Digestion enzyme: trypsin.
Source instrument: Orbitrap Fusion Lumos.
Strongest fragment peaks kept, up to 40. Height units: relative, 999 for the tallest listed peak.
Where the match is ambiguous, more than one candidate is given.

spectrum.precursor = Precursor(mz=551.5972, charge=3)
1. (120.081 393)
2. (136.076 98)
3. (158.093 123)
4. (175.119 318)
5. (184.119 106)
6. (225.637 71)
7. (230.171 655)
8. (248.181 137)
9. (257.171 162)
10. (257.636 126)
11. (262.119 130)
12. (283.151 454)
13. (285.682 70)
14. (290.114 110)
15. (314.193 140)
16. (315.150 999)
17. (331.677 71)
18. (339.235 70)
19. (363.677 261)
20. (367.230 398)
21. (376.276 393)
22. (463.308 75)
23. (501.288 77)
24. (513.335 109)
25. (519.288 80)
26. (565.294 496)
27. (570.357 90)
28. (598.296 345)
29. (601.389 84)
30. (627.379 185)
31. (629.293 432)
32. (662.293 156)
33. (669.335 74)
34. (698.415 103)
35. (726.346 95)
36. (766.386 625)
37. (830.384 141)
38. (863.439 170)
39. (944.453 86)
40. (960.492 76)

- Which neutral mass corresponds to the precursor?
  M = (m/z − 1.00728) × 3 = 1651.770 Da.

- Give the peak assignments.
  175.12 [y1], 662.29 [y5], 830.38 [y7], 367.23 [b1], 184.12 [b1++], 257.64 [b2++], 629.29 [b3], 315.15 [b3++], 726.35 [b4], 363.68 [b4++], 158.09 [y1-NH3], 598.30 [y5-CH4SO], 669.34 [y6-CH4SO], 766.39 [y7-CH4SO], 863.44 [y8-CH4SO], 960.49 [y9-CH4SO], 565.29 [b3-CH4SO], 339.24 [a1], 230.17 [whole tag]

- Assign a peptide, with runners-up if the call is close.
  (tmt)-HM(ox)DPPPAPM(ox)QDR
Confidence: 0.99
Not ruled out: none in contention

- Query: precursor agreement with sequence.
  Calculated m/z: 551.5956; error: +2.9 ppm.